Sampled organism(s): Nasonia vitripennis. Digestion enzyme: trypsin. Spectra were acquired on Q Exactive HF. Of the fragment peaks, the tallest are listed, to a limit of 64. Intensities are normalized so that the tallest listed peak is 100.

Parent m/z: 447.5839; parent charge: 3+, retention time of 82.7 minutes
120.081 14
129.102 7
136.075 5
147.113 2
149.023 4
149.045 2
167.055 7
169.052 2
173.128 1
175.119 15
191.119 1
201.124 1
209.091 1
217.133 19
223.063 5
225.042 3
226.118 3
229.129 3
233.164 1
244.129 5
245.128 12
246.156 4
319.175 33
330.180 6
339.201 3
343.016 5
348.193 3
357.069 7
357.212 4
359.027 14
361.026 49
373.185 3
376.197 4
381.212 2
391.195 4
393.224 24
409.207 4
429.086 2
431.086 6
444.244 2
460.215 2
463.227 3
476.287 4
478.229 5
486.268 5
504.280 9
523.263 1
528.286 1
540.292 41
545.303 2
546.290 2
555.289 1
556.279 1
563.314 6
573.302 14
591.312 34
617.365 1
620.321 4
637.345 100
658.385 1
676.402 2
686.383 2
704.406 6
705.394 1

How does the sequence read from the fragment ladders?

Precursor (3+) at m/z 447.5839: neutral mass 1339.730 Da.

y ions read from the C-terminal end; the starting point is water plus a proton (19.018):
y1 175.119: +156.101 = R
y2 246.156: +71.037 = A
y3 393.224: +147.068 = F
y4 540.292: +147.068 = F
y5 637.345: +97.053 = P
Step from the final y ion to the whole peptide (MH+): 703.39 = an unread stretch

b ladder as read from the N-terminus, with a proton (1.007) as the base:
b2 244.129: +243.122 = possibly D + K, or R + S
b3 391.195: +147.066 = F
b4 478.229: +87.034 = S
b5 591.312: +113.083 = L/I

Given the precursor mass, the b ion at 591.312 and the y ion at 637.345 break bonds that are 113.09 apart: L/I

Sequence with mass gaps: [243.122]FSLLPFFAR. Each L may be isoleucine.

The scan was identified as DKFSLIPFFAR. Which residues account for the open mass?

243.122 = DK (calculated 243.122)
Total: 1339.729 Da calculated, 1339.730 Da from the precursor.

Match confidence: 99%
Annotation: y1 = 175.119, y2 = 246.156, y3 = 393.224, y4 = 540.292, y5 = 637.345, y5++ = 319.175, b2 = 244.129, b3 = 391.195, b4 = 478.229, b5 = 591.312, y2-NH3 = 229.129, y3-NH3 = 376.197, y4-NH3 = 523.263, y5-NH3 = 620.321, b2-H2O = 226.118, b3-H2O = 373.185, b4-H2O = 460.215, b5-H2O = 573.302, b6-H2O = 686.383, a5 = 563.314, internal SL-CO = 173.128, internal SL = 201.124, internal PF-CO = 217.133, internal PF = 245.128, internal FSL-H2O = 330.180, internal FSL = 348.193, internal KFSL = 476.287, Imm-F = 120.081